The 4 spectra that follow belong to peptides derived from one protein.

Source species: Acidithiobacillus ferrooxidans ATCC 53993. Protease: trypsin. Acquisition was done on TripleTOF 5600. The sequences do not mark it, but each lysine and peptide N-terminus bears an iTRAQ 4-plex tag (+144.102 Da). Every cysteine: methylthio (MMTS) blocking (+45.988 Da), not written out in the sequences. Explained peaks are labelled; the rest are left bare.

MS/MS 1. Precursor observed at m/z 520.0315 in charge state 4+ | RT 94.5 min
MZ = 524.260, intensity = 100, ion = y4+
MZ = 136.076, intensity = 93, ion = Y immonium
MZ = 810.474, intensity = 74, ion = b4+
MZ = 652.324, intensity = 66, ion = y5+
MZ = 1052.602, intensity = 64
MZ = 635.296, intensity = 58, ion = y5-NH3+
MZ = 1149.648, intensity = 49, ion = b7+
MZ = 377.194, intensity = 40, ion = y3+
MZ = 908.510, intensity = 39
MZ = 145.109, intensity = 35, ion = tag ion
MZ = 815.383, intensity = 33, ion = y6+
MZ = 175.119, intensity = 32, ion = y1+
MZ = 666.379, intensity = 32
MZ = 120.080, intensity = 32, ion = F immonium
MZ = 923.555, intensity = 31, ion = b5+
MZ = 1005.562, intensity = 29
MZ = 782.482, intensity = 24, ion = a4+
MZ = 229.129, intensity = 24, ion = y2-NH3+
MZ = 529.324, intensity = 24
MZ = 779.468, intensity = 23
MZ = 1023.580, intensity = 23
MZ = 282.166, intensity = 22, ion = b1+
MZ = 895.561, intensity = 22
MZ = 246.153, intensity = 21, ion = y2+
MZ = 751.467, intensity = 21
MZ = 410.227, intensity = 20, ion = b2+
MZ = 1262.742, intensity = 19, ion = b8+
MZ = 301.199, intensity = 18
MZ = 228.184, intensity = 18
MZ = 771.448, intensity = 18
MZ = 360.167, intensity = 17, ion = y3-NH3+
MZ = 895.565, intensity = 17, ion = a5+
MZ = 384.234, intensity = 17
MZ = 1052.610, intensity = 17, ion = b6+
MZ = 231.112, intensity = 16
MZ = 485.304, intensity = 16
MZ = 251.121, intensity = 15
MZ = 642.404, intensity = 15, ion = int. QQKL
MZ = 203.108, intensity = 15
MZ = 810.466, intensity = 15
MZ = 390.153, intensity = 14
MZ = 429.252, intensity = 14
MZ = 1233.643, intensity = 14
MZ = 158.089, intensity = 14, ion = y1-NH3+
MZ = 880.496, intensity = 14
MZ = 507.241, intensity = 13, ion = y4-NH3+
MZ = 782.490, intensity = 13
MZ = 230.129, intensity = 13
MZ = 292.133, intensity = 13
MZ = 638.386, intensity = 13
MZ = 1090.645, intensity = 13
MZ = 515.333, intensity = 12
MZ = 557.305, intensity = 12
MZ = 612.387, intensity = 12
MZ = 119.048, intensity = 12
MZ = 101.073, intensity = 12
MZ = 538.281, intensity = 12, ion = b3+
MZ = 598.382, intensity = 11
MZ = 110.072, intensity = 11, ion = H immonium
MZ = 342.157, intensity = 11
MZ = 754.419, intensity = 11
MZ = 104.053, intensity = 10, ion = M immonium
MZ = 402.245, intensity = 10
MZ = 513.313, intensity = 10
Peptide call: HQQKLEPLYQFMAR, probability 99%

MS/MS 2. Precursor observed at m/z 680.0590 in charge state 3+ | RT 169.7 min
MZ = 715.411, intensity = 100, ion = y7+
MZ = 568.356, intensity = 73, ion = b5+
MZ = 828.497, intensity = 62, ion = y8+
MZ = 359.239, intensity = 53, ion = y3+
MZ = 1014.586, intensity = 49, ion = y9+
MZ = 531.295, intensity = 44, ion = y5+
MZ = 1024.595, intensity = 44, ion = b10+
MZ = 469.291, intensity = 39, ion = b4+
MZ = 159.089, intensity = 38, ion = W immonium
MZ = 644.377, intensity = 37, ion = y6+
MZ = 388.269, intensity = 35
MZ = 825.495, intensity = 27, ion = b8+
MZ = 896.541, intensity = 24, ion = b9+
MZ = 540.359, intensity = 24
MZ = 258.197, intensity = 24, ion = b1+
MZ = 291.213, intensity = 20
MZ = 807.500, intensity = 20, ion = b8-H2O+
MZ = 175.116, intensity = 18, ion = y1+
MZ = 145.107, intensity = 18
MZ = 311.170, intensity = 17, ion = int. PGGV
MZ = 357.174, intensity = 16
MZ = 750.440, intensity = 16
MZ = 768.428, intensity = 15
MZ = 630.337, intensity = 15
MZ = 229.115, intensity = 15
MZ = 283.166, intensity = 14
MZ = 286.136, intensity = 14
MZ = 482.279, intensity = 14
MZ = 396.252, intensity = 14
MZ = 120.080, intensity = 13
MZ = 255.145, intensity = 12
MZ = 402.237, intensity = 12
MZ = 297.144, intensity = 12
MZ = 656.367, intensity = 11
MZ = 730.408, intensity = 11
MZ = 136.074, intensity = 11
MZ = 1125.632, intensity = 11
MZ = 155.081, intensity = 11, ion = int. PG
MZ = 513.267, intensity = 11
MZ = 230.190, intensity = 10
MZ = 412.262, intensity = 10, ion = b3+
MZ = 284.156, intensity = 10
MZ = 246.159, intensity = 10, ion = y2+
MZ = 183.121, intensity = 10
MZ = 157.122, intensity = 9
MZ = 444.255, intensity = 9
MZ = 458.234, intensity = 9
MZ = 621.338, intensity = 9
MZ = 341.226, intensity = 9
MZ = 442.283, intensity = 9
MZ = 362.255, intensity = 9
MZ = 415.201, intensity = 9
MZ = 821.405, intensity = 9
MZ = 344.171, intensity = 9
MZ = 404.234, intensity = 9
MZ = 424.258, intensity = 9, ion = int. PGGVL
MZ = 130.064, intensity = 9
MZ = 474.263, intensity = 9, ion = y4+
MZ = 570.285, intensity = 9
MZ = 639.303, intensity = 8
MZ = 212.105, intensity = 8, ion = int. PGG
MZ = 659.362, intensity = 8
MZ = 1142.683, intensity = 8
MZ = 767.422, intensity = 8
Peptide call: LPGGVLSGAQWLALGDIAR, probability 99%

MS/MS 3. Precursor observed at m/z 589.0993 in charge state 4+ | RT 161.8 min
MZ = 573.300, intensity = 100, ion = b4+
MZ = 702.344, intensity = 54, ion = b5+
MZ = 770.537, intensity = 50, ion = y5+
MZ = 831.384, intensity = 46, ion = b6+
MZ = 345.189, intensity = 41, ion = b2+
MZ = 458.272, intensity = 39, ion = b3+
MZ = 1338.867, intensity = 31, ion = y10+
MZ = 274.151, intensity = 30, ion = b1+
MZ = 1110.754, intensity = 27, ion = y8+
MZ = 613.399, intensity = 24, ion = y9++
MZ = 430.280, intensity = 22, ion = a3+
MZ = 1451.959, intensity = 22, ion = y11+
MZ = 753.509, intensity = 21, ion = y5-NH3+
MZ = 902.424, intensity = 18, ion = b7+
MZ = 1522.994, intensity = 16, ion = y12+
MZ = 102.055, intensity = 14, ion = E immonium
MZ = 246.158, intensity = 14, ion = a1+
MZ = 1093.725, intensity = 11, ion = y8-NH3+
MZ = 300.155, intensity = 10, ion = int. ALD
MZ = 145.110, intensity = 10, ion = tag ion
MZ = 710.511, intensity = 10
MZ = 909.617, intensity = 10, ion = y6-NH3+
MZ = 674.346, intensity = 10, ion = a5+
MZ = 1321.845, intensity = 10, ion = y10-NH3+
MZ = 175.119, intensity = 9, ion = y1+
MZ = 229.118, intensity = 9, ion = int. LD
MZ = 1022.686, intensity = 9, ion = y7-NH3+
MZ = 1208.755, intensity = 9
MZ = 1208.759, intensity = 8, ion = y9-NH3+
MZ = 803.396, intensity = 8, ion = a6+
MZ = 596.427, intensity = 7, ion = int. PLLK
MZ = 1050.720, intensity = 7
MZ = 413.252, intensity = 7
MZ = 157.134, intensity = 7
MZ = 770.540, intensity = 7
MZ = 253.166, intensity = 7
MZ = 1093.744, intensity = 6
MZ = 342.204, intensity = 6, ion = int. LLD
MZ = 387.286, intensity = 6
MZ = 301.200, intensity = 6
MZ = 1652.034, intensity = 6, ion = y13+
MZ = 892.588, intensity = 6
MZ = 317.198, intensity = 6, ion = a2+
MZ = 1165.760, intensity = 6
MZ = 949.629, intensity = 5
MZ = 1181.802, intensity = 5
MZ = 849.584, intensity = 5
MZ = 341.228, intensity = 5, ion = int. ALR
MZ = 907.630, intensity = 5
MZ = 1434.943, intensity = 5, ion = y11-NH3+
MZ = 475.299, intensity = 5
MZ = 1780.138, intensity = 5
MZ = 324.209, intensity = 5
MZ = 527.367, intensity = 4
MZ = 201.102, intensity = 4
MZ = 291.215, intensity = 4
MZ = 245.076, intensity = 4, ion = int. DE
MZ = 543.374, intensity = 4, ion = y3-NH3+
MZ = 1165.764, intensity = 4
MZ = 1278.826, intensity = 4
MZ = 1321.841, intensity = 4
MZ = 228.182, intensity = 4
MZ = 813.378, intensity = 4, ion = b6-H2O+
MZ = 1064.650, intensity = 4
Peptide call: EALDEEALLDALRPLLKR, probability 99%

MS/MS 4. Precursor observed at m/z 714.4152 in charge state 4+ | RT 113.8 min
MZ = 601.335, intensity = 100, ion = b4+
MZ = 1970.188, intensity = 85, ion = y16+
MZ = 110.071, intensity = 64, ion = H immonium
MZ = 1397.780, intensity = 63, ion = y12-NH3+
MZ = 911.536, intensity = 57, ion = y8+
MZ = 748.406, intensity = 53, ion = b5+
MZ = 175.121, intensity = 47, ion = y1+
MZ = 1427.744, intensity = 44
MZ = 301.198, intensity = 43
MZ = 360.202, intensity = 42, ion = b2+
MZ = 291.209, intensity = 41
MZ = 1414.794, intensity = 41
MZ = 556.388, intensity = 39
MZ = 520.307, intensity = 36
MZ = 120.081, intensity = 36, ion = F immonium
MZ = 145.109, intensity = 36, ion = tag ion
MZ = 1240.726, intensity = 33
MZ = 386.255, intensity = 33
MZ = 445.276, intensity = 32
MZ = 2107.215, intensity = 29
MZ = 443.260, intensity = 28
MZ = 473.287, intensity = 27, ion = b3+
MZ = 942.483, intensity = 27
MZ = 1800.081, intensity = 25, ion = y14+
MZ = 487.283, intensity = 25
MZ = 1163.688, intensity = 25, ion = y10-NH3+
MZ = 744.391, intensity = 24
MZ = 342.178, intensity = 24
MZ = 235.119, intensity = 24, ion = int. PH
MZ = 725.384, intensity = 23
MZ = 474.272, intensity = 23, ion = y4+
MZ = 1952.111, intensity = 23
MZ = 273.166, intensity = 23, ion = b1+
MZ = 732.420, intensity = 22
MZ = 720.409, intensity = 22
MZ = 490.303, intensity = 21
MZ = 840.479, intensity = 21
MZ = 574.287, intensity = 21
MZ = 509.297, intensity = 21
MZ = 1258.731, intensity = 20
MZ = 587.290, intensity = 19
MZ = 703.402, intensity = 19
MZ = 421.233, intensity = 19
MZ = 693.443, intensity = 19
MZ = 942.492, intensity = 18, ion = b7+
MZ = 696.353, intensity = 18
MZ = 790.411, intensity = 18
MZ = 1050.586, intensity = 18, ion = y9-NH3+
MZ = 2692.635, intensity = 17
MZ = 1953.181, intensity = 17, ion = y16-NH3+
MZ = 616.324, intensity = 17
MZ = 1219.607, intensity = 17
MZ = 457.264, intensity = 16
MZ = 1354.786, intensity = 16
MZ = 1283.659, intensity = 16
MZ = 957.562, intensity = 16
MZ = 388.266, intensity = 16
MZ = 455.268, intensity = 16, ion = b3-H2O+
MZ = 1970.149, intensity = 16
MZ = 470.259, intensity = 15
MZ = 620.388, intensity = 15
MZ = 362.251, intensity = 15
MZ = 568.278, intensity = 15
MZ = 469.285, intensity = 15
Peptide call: QSIQFHGLLKPHLRPVLQALDR, probability 99%

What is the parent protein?
Sulfite reductase [NADPH] hemoprotein beta-component (cysI, B5EQW2).

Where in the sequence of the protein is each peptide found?
HQQKLEPLYQFMAR (63-76), LPGGVLSGAQWLALGDIAR (79-97), QSIQFHGLLKPHLRPVLQALDR (110-131), EALDEEALLDALRPLLKR (513-530).

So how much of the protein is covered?
Coverage = 73/563 residues = 13%.